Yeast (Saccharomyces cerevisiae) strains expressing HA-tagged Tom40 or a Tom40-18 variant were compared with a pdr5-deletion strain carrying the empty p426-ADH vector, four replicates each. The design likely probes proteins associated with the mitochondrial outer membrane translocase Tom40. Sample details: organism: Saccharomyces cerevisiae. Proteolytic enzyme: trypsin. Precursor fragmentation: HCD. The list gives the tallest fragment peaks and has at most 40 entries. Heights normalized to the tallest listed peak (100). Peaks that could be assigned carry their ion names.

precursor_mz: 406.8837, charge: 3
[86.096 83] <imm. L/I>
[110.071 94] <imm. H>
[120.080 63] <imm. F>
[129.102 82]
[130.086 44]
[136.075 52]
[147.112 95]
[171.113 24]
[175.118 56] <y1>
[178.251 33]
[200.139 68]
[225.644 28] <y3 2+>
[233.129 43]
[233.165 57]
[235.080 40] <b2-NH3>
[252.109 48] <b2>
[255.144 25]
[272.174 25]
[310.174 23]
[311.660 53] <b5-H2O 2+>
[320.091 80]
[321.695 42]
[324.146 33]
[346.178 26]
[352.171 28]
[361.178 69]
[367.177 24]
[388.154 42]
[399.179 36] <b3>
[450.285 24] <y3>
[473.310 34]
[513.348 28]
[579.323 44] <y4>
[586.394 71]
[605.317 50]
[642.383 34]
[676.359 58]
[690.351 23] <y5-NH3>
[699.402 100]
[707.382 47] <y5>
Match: NHFIQEFKR (confident)
Modifications: none | Monoisotopic mass: 1217.6305 Da | Precursor error: -1.0 ppm | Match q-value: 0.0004 | Precursor neutral mass: 1217.629 Da | Residues whose order the peaks leave open: N1-H2, F7-K8